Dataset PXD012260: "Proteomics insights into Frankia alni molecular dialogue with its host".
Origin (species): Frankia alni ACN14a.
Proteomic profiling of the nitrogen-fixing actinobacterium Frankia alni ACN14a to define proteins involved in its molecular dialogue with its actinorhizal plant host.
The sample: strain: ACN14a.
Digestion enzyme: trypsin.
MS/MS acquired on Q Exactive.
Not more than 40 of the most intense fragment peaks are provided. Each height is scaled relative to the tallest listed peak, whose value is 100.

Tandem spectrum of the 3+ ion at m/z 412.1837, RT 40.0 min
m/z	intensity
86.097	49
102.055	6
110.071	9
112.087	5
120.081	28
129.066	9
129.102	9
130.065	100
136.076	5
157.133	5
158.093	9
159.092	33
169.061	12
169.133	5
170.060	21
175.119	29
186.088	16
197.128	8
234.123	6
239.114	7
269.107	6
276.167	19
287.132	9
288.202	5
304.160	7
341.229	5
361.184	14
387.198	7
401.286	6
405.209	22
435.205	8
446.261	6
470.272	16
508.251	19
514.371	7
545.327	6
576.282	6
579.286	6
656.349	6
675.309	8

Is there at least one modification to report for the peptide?
Yes, it carries oxidation on M5.

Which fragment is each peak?
m/z 86.097: imm(L/I)
m/z 102.055: imm(E)
m/z 110.071: imm(H)
m/z 112.087: imm(R-17)
m/z 158.093: y1-17
m/z 159.092: imm(W)
m/z 175.119: y1
m/z 239.114: b2
m/z 287.132: y2-17
m/z 304.160: y2
m/z 435.205: y3

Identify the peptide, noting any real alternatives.
THWDM(ox)LMER 0.90; or THWDMLM(ox)ER 0.05
The site of the modification is ambiguous.